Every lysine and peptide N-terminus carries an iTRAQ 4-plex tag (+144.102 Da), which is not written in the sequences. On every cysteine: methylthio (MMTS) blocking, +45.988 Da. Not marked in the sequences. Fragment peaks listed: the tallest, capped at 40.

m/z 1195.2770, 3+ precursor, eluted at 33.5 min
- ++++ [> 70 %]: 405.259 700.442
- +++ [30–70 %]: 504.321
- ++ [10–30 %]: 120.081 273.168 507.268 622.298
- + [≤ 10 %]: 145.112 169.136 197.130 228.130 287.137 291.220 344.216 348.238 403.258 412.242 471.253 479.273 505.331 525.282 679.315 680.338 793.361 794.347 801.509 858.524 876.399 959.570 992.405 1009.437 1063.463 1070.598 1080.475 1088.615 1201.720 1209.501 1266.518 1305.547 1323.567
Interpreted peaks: 291.22 [y1], 348.24 [y2], 405.26 [y3], 504.32 [y4], 700.44 [y6], 801.51 [y7], 858.52 [y8], 959.57 [y9], 1088.62 [y10], 1201.72 [y11], 273.17 [b1], 344.22 [b2], 507.27 [b3], 1070.60 [y10-H2O], 876.40 [b7-NH3], 1305.55 [b12-NH3], 479.27 [a3], 169.14 [internal-PV-CO], 197.13 [internal-PV], 287.14 [internal-TAN], 120.08 [imm F], 145.11 [whole tag], 505.33 [y4 M+1]
Peptide: QAYNGNTDAEGGFESGAVATANILETGTPVVGGK, 90%
Mods: only the fixed ones | Formula: C148[13C]6H243N41[15N]2O55 | Error: +11.4 ppm | Share of listed intensity explained: 84% | Bond coverage: 13 of 33 | From protein: 23 kDa subunit of oxygen evolving system of photosystem II (COLO4_29888, A0A1R3HCQ1) | Protein positions: 151-184 | Neutral mass: 3582.809 Da | Residues whose order the peaks leave open: N4-I23, P29-V30

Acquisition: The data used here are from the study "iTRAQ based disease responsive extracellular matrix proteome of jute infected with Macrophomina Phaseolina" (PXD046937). This sample is of Corchorus olitorius origin. Conditions of this sample: run type: fraction series; material: seedling extracellular matrix; extract: CaCl2-extracted cell wall proteins; itraq mix: uninfected control (114), Macrophomina phaseolina infected 24 h (115), 48 h (116), 96 h (117); fraction: SCX fraction 5. Protein cleavage by trypsin. Acquisition instrument: TripleTOF 6600.